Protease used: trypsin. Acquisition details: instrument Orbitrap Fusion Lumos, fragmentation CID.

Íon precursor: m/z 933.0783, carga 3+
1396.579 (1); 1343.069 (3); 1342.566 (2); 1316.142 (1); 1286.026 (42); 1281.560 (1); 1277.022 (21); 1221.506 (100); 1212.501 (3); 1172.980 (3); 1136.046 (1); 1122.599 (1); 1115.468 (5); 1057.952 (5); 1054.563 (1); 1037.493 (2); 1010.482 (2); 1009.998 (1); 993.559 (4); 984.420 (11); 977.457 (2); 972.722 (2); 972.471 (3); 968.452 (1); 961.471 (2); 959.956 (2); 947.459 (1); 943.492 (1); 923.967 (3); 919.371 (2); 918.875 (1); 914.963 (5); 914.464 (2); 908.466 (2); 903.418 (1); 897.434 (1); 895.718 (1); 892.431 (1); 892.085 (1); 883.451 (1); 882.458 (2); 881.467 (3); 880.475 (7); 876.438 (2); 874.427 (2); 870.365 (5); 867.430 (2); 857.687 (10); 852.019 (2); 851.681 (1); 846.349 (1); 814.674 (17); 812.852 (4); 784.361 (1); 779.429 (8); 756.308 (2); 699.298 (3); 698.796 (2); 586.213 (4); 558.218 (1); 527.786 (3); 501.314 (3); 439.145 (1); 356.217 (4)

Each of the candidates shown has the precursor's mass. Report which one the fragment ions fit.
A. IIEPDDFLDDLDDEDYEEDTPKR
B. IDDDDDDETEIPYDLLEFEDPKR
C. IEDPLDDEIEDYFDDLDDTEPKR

A: IIEPDDFLDDLDDEDYEEDTPKR. Ion matches (b and y): 17 for A, 2 for B and 3 for C.

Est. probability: 99%
Explained peaks:
1221.506	y_20 2+
1286.026	y_21 2+
1277.022	y_21-H2O 2+
814.674	y_20 3+
984.420	y_16 2+
857.687	y_21 3+
870.365	y_14 2+
1057.952	y_17 2+
1115.468	y_18 2+
812.852	y_13 2+
356.217	b_3
1343.069	y_22 2+ isotope
1172.980	y_19 2+
1212.501	y_20-H2O 2+
501.314	y_4
756.308	y_12 2+
1037.493	y_8
698.796	y_11 2+
874.427	y_7
919.371	y_15-NH3 2+
1342.566	y_22 2+
1281.560	y_10
918.875	y_15-H2O 2+
1396.579	y_11